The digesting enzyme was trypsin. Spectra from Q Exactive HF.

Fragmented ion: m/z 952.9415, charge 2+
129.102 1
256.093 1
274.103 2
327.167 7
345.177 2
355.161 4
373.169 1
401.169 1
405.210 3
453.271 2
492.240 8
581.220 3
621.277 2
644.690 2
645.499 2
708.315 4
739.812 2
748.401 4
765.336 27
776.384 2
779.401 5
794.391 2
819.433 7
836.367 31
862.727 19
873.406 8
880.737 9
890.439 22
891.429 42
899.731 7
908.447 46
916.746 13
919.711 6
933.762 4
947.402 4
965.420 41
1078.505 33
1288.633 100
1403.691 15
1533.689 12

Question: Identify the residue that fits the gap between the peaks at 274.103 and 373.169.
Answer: The step is 99.066; valine (V) has residue mass 99.068 and matches it.

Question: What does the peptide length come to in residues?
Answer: Number of residues: 20.

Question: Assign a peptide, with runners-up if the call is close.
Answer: ESGVEDPLLEAGSESGGGSK
Match confidence: very strong

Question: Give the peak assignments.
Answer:
- y1-H2O, 129.102
- b3-H2O, 256.093
- b3, 274.103
- a4, 345.177
- b4-H2O, 355.161
- b4, 373.169
- int GVED, 401.169
- y5, 405.210
- int PLLE, 453.271
- y6, 492.240
- y7, 621.277
- y8, 708.315
- y9, 765.336
- y10, 836.367
- y11-H2O, 947.402
- y11, 965.420
- y12, 1078.505
- y14, 1288.633
- y15, 1403.691

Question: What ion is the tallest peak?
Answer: Ion y14 is the peak at m/z 1288.633: the last 14 residues (PLLEAGSESGGGSK), charge 1+.